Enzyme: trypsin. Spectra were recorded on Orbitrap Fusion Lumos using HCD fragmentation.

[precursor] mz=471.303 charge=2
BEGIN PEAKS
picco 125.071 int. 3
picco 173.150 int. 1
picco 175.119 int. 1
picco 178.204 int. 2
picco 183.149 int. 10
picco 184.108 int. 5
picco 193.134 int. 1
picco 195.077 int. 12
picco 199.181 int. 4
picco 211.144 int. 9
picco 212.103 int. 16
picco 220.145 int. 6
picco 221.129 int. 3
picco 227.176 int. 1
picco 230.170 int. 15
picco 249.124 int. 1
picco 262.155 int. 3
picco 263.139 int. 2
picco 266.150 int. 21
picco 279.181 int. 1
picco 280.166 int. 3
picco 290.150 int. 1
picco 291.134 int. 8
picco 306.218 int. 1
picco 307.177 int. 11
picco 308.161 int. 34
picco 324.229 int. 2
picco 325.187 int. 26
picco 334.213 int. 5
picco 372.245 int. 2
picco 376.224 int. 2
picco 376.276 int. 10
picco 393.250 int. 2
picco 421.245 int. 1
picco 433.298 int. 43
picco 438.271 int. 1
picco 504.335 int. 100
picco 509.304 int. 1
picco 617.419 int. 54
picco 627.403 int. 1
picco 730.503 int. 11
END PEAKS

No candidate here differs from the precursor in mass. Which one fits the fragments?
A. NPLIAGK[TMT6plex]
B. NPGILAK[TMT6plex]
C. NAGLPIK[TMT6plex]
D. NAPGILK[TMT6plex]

NPLIAGK[TMT6plex], listed as A.

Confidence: almost certain
Peak assignments:
internal PL-CO: 183.149
a2: 184.108
b2-NH3: 195.077
internal LI-CO: 199.181
internal PL: 211.144
b2: 212.103
internal LI: 227.176
intact tag: 230.170
b3-H2O: 307.177
b3-NH3: 308.161
internal PLI: 324.229
b3: 325.187
y1: 376.276
b4-NH3: 421.245
y2: 433.298
b4: 438.271
y3: 504.335
b5: 509.304
y4: 617.419
y5: 730.503